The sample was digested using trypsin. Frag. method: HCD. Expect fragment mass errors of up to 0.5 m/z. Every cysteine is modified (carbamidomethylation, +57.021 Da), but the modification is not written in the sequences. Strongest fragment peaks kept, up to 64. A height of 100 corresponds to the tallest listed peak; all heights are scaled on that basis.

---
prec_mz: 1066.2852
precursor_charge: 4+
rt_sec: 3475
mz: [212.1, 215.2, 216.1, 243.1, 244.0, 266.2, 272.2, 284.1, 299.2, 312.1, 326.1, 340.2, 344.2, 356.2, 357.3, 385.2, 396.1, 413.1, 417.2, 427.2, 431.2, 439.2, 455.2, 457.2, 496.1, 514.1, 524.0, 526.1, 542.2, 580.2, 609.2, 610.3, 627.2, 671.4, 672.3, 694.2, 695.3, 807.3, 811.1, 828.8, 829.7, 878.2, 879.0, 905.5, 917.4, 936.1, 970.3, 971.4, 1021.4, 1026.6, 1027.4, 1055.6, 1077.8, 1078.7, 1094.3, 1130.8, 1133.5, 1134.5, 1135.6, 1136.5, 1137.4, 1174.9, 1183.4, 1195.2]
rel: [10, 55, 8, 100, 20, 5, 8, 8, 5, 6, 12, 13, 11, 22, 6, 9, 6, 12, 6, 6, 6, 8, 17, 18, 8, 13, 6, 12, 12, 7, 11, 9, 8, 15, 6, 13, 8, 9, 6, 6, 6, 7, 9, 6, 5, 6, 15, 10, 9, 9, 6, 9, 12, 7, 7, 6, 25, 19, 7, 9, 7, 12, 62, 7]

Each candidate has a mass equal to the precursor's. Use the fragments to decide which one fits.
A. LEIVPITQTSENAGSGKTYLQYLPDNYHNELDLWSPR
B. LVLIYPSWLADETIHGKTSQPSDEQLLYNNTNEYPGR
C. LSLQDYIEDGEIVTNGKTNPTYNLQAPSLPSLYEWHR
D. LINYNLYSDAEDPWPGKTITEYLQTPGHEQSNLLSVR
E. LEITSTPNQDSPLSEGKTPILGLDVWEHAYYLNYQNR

Answer: E

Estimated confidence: firm, 99%
Annotation: 243.1 = b2, 215.2 = a2, 1133.5 = y8, 356.2 = b3, 1134.5 = y8 isotope, 457.2 = b4, 671.4 = y10^2+, 970.3 = y7, 694.2 = y5, 1077.8 = y17^2+, 971.4 = y7 isotope, 807.3 = y6, 1136.5 = y29^3+, 439.2 = b4-H2O, 627.2 = b6-H2O, 695.3 = y5 isotope, 272.2 = y2-NH3, 580.2 = y4, 357.3 = b3 isotope, 936.1 = y14^2+, 828.8 = y12^2+, 417.2 = y3